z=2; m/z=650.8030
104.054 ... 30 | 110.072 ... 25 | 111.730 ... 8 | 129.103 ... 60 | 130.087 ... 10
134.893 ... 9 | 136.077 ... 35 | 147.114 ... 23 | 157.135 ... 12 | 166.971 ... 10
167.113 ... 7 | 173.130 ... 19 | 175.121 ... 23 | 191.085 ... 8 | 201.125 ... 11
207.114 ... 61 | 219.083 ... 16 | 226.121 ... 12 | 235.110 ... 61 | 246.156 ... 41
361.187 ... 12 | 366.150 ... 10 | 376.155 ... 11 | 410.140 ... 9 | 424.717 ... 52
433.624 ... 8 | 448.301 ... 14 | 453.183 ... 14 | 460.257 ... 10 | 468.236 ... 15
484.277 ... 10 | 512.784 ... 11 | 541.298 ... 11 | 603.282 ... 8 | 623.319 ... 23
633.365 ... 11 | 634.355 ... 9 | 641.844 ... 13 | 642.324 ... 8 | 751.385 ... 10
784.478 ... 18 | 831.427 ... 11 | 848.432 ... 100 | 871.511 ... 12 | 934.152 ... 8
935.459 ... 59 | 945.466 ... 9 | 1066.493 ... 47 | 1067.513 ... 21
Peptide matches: {"AYMSPQYVDAR": 0.90}
Molecular formula: C57H85N15O18S; Calculated mass: 1299.5918 Da; Error: -0.2 ppm; Backbone bonds with an ion: 9 of 10; Observed mass: 1299.591 Da
Explained peaks:
imm(M)	104.054
imm(Y)	136.077
y1	175.121
int(MS-28)	191.085
a2	207.114
int(MS)	219.083
int(PQ)	226.121
b2	235.110
y2	246.156
y3	361.187
b3	366.150
y7^2	424.717
b4	453.183
y4	460.257
y8^2	468.236
int(PQYVD)	603.282
y5	623.319
y6	751.385
y7	848.432
y8	935.459
y9	1066.493

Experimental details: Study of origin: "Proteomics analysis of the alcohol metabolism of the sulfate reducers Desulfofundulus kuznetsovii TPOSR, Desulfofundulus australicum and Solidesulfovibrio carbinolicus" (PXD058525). Conditions of this sample: material: cells; genotype: wild type; treatment: electron donor: ethanol; dose: 20 mM; medium: sulfate basal medium with cobalt and vitamin B12; time: mid-exponential phase. Protein digestion was performed with trypsin. MS2 spectra: HCD, acquired on Orbitrap Exploris 480.